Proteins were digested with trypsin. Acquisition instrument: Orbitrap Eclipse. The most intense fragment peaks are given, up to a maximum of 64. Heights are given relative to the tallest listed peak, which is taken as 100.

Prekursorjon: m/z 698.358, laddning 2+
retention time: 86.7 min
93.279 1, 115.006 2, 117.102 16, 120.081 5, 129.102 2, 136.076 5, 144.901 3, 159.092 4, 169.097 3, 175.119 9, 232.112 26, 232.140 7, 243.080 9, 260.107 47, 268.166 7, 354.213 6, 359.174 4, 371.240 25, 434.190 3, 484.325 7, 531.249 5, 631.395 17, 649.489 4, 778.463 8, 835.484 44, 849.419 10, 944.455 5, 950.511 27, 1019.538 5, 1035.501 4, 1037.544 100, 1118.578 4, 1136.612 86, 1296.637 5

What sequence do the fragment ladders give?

For the precursor at m/z 698.358 in charge state 2+, the neutral mass is 1394.701 Da.

Starting from water plus a proton (19.018), the y series reads from the C-terminus:
y1 175.119: +156.101 = R
y3 371.240: +196.121 = a gap that could be P + V
y4 484.325: +113.085 = L/I
y5 631.395: +147.070 = F
y6 778.463: +147.068 = F
y7 835.484: +57.021 = G
y8 950.511: +115.027 = D
y9 1037.544: +87.033 = S
y10 1136.612: +99.068 = V
y11 1296.637: +160.025 = C(+57.02)
MH+ exceeds the last y ion by 99.07, corresponding to V

b series read N-terminus first; origin at a proton (1.007):
b2 260.107: +259.100 = a gap that could be C(+57.02) + V, or M + Q
b3 359.174: +99.067 = V

Together the steps give VC(+57.02)VSDGFFL{196.121}R, with each open stretch written as its mass. Mass does not tell L from I, so L stands for either.

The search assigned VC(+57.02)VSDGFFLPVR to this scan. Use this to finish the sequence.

196.121 Da is PV, whose residues add up to 196.121.
The peptide's calculated mass is 1394.702 Da.

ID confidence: 0.99
Peak identities: 1037.544 [y9], 1136.612 [y10], 260.107 [b2], 835.484 [y7], 950.511 [y8], 232.112 [a2], 371.240 [y3], 631.395 [y5], 175.119 [y1], 778.463 [y6], 484.325 [y4], 354.213 [y3-NH3], 120.081 [immonium F], 1019.538 [y9-H2O], 1296.637 [y11], 359.174 [b3]